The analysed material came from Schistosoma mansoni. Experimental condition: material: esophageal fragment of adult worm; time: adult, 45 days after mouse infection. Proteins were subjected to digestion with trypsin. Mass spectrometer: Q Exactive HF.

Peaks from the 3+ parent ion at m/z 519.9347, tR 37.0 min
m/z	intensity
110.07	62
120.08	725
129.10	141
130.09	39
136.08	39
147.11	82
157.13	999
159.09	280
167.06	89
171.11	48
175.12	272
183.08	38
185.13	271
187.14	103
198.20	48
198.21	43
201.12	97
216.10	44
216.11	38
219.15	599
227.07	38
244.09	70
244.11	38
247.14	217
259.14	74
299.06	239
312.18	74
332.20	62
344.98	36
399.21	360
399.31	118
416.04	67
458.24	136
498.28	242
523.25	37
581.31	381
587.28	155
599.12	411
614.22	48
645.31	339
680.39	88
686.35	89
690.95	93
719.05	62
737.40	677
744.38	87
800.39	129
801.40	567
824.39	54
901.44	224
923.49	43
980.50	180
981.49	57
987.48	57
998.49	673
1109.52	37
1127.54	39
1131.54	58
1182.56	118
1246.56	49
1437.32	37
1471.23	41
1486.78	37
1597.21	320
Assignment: AIFVEPTNVEHSSK
Confidence: 0.99
PTMs: none
Calculated mass: 1556.7835 Da
Explained intensity: 35%
Bond coverage: 10 of 13
Neutral mass: 1556.782 Da
Residues whose order the peaks leave open: A1-I2, H11-S13
Annotated peaks: imm(H) at 110.07 | imm(F) at 120.08 | y1-H2O at 129.10 | y1-NH3 at 130.09 | y1 at 147.11 | a2 at 157.13 | b2 at 185.13 | b3 at 332.20 | y4 at 458.24 | y5 at 587.28 | y6 at 686.35 | y7 at 800.39 | y8 at 901.44 | y9 at 998.49 | y10-H2O at 1109.52 | y10 at 1127.54
Probably mixed in: LAQDSGWGVM(ox)VSHR (3+), giving y1 at 175.12 | y2 at 312.18 | y3 at 399.21 | y4 at 498.28 | y5 at 645.31 | y6 at 744.38 | y7 at 801.40 | y8 at 987.48 | y10 at 1131.54 | y11 at 1246.56